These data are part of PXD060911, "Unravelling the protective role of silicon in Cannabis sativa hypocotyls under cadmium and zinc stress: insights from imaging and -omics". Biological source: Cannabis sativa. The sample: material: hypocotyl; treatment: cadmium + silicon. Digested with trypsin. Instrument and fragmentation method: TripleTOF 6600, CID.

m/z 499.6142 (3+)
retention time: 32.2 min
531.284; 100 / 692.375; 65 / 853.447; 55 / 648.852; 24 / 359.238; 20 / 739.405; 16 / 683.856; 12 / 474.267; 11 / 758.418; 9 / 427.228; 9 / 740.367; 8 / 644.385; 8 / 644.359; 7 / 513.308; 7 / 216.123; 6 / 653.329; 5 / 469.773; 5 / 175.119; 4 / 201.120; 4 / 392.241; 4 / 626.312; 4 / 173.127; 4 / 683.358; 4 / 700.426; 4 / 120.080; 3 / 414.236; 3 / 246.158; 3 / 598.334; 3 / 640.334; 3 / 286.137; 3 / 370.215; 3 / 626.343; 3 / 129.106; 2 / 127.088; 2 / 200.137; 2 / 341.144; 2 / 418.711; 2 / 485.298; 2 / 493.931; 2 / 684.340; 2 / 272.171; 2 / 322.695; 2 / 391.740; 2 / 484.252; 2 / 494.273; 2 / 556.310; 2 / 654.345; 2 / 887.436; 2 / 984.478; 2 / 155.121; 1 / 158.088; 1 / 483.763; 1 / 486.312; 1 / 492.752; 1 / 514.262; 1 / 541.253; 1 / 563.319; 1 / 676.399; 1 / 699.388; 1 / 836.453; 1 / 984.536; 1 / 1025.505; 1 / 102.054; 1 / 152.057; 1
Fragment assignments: 102.05 is immonium E, 173.13 is a2, 175.12 is y1, 201.12 is b2, 246.16 is y2, 286.14 is internal IGD, 322.70 is y6²⁺, 341.14 is internal PEN, 359.24 is y3, 370.22 is b7²⁺, 418.71 is b8-NH3²⁺, 427.23 is b8²⁺, 474.27 is y4, 483.76 is b9²⁺, 484.25 is y9-NH3²⁺, 492.75 is y9²⁺, 493.93 is p-NH3³⁺, 513.31 is b5, 514.26 is y5-NH3, 531.28 is y5, 626.34 is b12²⁺, 640.33 is y12-NH3²⁺, 644.39 is y6, 648.85 is y12²⁺, 683.36 is y13-H2O²⁺, 683.86 is y13-NH3²⁺, 692.38 is y13²⁺, 739.41 is b7, 758.42 is y7, 853.45 is b8
Putative peptide: LSGRVPENIGDLAR (near certain)
Modifications: none | Molecular formula: C63H109N21O21 | Calculated mass: 1495.8107 Da | Precursor error: +6.7 ppm | Explained intensity: 81% | Backbone bonds with an ion: 10 of 13 | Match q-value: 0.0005 | Residues the ladder does not order: G3-V5, P6-E7